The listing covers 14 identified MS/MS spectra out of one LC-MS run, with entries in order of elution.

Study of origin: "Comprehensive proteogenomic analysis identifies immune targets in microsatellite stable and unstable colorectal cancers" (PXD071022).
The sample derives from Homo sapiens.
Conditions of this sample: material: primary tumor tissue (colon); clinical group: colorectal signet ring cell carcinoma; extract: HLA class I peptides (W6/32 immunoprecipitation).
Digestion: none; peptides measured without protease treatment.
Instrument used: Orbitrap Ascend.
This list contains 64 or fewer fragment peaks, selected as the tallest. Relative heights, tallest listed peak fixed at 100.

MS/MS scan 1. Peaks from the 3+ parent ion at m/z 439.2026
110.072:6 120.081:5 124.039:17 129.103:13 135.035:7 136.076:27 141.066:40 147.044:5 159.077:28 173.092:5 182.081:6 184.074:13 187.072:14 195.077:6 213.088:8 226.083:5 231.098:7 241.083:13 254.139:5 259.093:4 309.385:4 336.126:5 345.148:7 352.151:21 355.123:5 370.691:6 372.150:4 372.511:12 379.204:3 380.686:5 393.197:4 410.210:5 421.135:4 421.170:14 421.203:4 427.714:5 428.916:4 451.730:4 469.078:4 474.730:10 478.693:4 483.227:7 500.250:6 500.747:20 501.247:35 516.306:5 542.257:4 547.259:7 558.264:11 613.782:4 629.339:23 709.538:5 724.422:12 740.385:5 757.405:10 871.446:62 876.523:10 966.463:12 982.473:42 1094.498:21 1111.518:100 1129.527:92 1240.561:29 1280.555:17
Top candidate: GEEENQKRYY (confidence 99%)
Peak labels:
| m/z | ion |
|---|---|
| 182.081 | y1 |
| 345.148 | y2 |
| 501.247 | y3 |
| 629.339 | y4 |
| 757.405 | y5 |
| 379.204 | y5++ |
| 871.446 | y6 |
| 500.747 | y7++ |
| 1129.527 | y8 |
| 187.072 | b2 |
| 370.691 | y5-NH3++ |
| 427.714 | y6-NH3++ |
| 982.473 | y7-H2O |
| 1111.518 | y8-H2O |
| 1240.561 | y9-H2O |
| 159.077 | a2 |
| 231.098 | int EE-CO |
| 241.083 | int EE-H2O |
| 259.093 | int EE |
| 372.150 | int ENQ |
| 500.250 | int ENQK |
| 136.076 | immonium Y |

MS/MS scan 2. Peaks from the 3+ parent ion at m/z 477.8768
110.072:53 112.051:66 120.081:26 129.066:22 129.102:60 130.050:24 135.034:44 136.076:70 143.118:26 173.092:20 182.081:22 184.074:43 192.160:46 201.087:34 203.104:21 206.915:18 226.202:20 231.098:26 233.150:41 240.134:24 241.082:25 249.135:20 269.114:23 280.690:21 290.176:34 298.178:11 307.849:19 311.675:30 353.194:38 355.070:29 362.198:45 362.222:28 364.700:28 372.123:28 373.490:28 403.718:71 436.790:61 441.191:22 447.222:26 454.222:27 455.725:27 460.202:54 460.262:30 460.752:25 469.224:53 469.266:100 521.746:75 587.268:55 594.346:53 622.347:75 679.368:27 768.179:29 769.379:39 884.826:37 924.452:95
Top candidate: EEMMEQKEKSY (confidence 90%)
Peak labels:
| m/z | ion |
|---|---|
| 182.081 | y1 |
| 269.114 | y2 |
| 521.746 | y8++ |
| 587.268 | y9++ |
| 447.222 | y7-H2O++ |
| 241.082 | b2-H2O |
| 372.123 | b3-H2O |
| 231.098 | a2 |
| 136.076 | immonium Y |

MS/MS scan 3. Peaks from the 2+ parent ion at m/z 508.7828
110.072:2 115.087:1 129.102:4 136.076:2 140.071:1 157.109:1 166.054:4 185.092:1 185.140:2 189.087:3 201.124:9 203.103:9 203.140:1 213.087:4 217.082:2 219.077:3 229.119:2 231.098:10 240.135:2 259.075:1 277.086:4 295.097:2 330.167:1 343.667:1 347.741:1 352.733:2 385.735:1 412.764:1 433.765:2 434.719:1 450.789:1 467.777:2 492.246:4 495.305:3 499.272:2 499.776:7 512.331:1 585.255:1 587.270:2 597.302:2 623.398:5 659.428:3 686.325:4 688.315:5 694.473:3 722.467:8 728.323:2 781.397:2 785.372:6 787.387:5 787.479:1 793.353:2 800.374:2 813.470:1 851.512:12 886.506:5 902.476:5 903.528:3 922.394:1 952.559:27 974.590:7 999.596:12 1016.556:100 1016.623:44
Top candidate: RPIQKVEM[Oxidation] (confidence 90%)
Peak labels:
| m/z | ion |
|---|---|
| 166.054 | y1 |
| 295.097 | y2 |
| 495.305 | b4 |
| 623.398 | b5 |
| 722.467 | b6 |
| 851.512 | b7 |
| 231.098 | y2-CH4SO |
| 277.086 | y2-H2O |
| 330.167 | y3-CH4SO |
| 352.733 | b6-H2O++ |
| 694.473 | a6 |
| 499.776 | parent-H2O++ |
| 1016.556 | parent |

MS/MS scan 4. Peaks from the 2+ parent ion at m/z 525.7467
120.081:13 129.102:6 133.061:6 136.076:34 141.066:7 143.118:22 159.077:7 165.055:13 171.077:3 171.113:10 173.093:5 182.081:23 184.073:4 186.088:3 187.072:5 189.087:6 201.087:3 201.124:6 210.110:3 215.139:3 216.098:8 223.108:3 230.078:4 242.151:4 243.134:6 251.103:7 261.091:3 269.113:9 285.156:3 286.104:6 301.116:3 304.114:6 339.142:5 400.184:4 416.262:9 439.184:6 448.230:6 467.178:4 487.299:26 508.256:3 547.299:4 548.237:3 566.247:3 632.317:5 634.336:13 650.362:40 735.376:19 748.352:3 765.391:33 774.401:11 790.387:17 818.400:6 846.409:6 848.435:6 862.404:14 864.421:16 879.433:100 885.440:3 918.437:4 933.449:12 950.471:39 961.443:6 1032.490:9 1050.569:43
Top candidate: GEETSVRSW (confidence 90%)
Peak labels:
| m/z | ion |
|---|---|
| 448.230 | y3 |
| 547.299 | y4 |
| 634.336 | y5 |
| 735.376 | y6 |
| 864.421 | y7 |
| 187.072 | b2 |
| 846.409 | b8 |
| 159.077 | a2 |
| 818.400 | a8 |
Apparently also in the isolation window: VANDYARQL, 2+, precursor 525.27. Ions: b2 171.113, b3 285.156, b4 400.184, y3 416.262, y4 487.299, y5 650.362, y6 765.391, b7 790.387, y7 879.433, b8 918.437, y8 950.471

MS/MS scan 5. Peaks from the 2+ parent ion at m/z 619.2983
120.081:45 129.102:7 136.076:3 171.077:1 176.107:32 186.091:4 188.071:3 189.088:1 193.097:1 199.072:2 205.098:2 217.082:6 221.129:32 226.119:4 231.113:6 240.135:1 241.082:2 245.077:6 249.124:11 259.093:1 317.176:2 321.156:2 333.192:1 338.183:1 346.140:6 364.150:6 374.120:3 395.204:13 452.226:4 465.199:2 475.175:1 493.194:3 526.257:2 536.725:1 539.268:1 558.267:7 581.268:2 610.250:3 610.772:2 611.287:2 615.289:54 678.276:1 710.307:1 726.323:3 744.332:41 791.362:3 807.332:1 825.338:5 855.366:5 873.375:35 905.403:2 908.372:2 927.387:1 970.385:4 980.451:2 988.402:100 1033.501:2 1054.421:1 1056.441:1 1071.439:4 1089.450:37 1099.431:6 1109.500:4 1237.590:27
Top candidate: KEMDSSINKW (confidence 90%)
Peak labels:
| m/z | ion |
|---|---|
| 205.098 | y1 |
| 333.192 | y2 |
| 980.451 | y8 |
| 1109.500 | y9 |
| 678.276 | b6 |
| 791.362 | b7 |
| 905.403 | b8 |
| 1033.501 | b9 |
| 240.135 | b2-H2O |
| 1237.590 | parent |
Apparently also in the isolation window: FTDEEGYGRY, 2+, precursor 618.76. Ions: b2 249.124, y2 338.183, b3 364.150, y3 395.204, b4 493.194, y4 558.267, y5 615.289, y6 744.332, y7 873.375, y8 988.402, y9 1089.450

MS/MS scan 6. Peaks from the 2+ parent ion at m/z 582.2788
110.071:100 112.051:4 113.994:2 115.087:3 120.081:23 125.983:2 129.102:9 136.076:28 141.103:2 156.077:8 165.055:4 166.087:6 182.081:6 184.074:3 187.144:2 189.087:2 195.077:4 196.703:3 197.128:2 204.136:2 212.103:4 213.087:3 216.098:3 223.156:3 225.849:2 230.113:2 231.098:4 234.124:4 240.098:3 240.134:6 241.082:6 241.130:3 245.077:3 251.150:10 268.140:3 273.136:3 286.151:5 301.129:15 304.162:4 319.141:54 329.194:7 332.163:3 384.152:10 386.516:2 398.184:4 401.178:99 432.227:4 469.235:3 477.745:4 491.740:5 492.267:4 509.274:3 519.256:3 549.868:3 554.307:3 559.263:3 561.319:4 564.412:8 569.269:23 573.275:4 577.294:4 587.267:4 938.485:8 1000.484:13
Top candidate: REDPAYLHY (confidence 99%)
Peak labels:
| m/z | ion |
|---|---|
| 182.081 | y1 |
| 319.141 | y2 |
| 432.227 | y3 |
| 286.151 | b2 |
| 401.178 | b3 |
| 569.269 | b5 |
| 491.740 | b8++ |
| 301.129 | y2-H2O |
| 268.140 | b2-H2O |
| 384.152 | b3-NH3 |
| 573.275 | parent-H2O++ |
| 213.087 | int DP |
| 223.156 | int LH-CO |
| 245.077 | int ED |
| 251.150 | int LH |
| 332.163 | int PAY |
| 110.071 | immonium H |
| 136.076 | immonium Y |

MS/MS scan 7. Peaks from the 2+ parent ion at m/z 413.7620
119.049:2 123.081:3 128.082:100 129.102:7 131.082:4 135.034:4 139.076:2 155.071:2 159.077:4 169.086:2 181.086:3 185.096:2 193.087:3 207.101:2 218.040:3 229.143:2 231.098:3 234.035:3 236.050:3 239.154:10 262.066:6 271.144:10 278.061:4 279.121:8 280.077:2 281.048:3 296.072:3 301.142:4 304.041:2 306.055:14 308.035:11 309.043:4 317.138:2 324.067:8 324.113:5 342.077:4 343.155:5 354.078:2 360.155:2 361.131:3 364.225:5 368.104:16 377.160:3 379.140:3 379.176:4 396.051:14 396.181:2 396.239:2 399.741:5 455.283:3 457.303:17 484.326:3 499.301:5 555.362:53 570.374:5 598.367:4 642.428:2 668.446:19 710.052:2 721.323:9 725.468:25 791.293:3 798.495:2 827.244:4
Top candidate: TGIARVPL (confidence 99%)
Peak labels:
| m/z | ion |
|---|---|
| 484.326 | y4 |
| 555.362 | y5 |
| 668.446 | y6 |
| 725.468 | y7 |
| 159.077 | b2 |
| 499.301 | b5 |
| 598.367 | b6 |
| 131.082 | a2 |
| 570.374 | a6 |

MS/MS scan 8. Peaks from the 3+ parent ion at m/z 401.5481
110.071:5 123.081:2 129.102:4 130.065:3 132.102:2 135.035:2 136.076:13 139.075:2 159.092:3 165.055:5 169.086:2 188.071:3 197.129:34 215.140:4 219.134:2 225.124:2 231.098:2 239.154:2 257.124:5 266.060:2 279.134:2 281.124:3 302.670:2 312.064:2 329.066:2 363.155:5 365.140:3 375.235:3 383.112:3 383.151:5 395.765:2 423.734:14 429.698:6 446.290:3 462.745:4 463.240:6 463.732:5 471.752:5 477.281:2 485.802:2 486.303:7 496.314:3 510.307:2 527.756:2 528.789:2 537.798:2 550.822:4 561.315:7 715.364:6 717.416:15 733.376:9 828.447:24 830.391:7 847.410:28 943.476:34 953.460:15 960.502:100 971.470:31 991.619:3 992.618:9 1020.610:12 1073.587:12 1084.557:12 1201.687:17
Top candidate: ELNERWRSL (confidence 99%)
Peak labels:
| m/z | ion |
|---|---|
| 132.102 | y1 |
| 219.134 | y2 |
| 375.235 | y3 |
| 561.315 | y4 |
| 717.416 | y5 |
| 423.734 | y6++ |
| 960.502 | y7 |
| 1073.587 | y8 |
| 828.447 | y6-H2O |
| 943.476 | y7-NH3 |
| 471.752 | y7-H2O++ |
| 225.124 | b2-H2O |
| 527.756 | b8-NH3++ |
| 215.140 | a2 |
| 159.092 | immonium W |

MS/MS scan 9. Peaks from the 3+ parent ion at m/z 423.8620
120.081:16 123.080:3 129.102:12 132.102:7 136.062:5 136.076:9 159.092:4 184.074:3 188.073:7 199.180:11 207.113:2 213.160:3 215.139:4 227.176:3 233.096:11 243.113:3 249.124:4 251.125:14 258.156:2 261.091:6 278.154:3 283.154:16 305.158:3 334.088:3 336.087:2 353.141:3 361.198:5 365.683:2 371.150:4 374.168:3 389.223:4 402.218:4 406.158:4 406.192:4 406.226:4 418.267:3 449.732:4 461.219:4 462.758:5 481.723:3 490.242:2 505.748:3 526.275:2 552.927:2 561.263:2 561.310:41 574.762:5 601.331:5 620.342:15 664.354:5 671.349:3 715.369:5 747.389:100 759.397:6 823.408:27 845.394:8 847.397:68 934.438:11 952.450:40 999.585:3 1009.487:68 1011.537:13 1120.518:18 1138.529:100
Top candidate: MEFDTRERW (confidence 98%)
Peak labels:
| m/z | ion |
|---|---|
| 361.198 | y2 |
| 490.242 | y3 |
| 747.389 | y5 |
| 1009.487 | y7 |
| 1138.529 | y8 |
| 261.091 | b2 |
| 365.683 | y5-NH3++ |
| 845.394 | y6-NH3 |
| 1120.518 | y8-H2O |
| 233.096 | a2 |
| 258.156 | int TR |
| 120.081 | immonium F |
| 159.092 | immonium W |

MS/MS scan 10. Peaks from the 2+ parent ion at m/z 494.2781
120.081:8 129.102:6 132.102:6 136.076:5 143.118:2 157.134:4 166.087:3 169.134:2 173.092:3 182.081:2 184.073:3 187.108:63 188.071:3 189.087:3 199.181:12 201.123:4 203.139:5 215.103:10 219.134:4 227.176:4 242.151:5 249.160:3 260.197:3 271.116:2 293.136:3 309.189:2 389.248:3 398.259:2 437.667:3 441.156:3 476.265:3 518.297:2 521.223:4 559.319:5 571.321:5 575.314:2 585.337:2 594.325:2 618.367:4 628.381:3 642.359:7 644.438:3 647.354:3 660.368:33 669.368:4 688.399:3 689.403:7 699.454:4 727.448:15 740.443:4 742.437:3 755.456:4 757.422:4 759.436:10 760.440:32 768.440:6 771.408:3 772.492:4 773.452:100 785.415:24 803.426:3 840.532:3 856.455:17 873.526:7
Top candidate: DVLTRAEAL (confidence 99%)
Peak labels:
| m/z | ion |
|---|---|
| 132.102 | y1 |
| 203.139 | y2 |
| 559.319 | y5 |
| 660.368 | y6 |
| 773.452 | y7 |
| 215.103 | b2 |
| 585.337 | b5 |
| 785.415 | b7 |
| 856.455 | b8 |
| 642.359 | y6-H2O |
| 187.108 | a2 |
| 757.422 | a7 |

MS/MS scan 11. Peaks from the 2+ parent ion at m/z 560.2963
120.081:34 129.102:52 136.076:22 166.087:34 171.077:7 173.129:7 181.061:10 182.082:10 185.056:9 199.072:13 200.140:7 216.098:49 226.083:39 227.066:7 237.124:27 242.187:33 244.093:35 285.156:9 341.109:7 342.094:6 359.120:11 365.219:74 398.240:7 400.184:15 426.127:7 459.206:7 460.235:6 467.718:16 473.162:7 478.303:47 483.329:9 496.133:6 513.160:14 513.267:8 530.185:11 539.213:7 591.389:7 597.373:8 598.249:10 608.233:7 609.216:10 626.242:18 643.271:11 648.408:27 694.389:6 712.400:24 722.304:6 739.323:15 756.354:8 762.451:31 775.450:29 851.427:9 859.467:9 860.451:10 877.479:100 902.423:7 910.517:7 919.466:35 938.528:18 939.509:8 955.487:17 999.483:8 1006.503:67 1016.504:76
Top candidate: ISAARLYYY (confidence 95%)
Peak labels:
| m/z | ion |
|---|---|
| 182.082 | y1 |
| 919.466 | y7 |
| 460.235 | y7++ |
| 1006.503 | y8 |
| 775.450 | b7 |
| 938.528 | b8 |
| 173.129 | a2 |
| 910.517 | a8 |
| 136.076 | immonium Y |
Apparently also in the isolation window: NEDNGIIKAF, 2+, precursor 560.79. Ions: y1 166.087, y2 237.124, b2 244.093, b3 359.120, y3 365.219, b4 473.162, y4 478.303, b5 530.185, y5 591.389, b6 643.271, y6 648.408, b7 756.354, y7 762.451, y8 877.479, b9 955.487

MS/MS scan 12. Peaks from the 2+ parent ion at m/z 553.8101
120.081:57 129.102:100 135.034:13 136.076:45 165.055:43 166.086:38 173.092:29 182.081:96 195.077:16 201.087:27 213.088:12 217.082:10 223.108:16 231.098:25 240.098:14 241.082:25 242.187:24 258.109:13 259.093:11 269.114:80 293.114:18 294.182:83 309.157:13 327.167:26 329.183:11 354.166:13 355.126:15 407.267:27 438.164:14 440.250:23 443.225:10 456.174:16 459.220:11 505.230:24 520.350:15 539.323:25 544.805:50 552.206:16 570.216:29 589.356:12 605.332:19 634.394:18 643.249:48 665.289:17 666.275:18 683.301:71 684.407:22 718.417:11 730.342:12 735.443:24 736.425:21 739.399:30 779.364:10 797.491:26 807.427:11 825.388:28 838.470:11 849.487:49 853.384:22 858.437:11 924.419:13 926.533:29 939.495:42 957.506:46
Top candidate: QEIFTEKVL (confidence 90%)
Peak labels:
| m/z | ion |
|---|---|
| 589.356 | y5 |
| 736.425 | y6 |
| 258.109 | b2 |
| 718.417 | y6-H2O |
| 240.098 | b2-H2O |
| 241.082 | b2-NH3 |
| 354.166 | b3-NH3 |
| 730.342 | b6-H2O |
| 858.437 | b7-H2O |
| 957.506 | b8-H2O |
| 544.805 | parent-H2O++ |
| 120.081 | immonium F |
Apparently also in the isolation window: EENTNILKF, 2+, precursor 554.29. Ions: y1 166.086, b2 259.093, y2 294.182, y3 407.267, y4 520.350, y5 634.394, y6 735.443, y7 849.487

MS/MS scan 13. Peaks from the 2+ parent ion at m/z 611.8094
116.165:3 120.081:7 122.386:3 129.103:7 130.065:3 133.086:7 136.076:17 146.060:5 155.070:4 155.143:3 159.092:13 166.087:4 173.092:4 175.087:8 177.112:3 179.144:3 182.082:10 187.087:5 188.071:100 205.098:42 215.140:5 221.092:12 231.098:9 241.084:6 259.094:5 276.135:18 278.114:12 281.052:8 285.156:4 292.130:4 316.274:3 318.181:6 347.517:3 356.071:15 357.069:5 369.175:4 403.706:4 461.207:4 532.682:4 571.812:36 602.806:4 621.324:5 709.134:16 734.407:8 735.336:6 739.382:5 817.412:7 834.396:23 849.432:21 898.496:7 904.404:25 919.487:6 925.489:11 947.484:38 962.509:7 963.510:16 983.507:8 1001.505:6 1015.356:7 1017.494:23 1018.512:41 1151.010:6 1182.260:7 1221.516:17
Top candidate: KEEYQGVIAW (confidence 90%)
Peak labels:
| m/z | ion |
|---|---|
| 205.098 | y1 |
| 276.135 | y2 |
| 735.336 | b6 |
| 834.396 | b7 |
| 947.484 | b8 |
| 1018.512 | b9 |
| 187.087 | y1-H2O |
| 369.175 | b3-H2O |
| 1001.505 | b9-NH3 |
| 919.487 | a8 |
| 602.806 | parent-H2O++ |
| 285.156 | int QGV |
| 136.076 | immonium Y |
| 159.092 | immonium W |

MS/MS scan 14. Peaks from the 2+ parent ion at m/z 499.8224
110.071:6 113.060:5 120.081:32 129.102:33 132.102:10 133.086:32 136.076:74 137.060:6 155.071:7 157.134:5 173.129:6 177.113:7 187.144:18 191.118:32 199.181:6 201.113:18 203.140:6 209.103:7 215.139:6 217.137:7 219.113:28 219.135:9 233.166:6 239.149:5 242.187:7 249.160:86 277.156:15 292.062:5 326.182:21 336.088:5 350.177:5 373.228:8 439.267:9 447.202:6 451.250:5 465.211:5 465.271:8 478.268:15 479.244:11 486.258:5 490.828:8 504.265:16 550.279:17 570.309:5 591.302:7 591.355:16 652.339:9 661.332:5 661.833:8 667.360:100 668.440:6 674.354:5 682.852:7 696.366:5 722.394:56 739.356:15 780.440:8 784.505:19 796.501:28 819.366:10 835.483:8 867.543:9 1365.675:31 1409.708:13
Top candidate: TLLRALQAL (confidence 90%)
Peak labels:
| m/z | ion |
|---|---|
| 132.102 | y1 |
| 203.140 | y2 |
| 784.505 | y7 |
| 215.139 | b2 |
| 668.440 | b6 |
| 796.501 | b7 |
| 867.543 | b8 |
| 187.144 | a2 |
Apparently also in the isolation window: FAIPMIHAV, 2+, precursor 499.78. Ions: b2 219.113, y3 326.182, y4 439.267, y5 570.309, y6 667.360, y7 780.440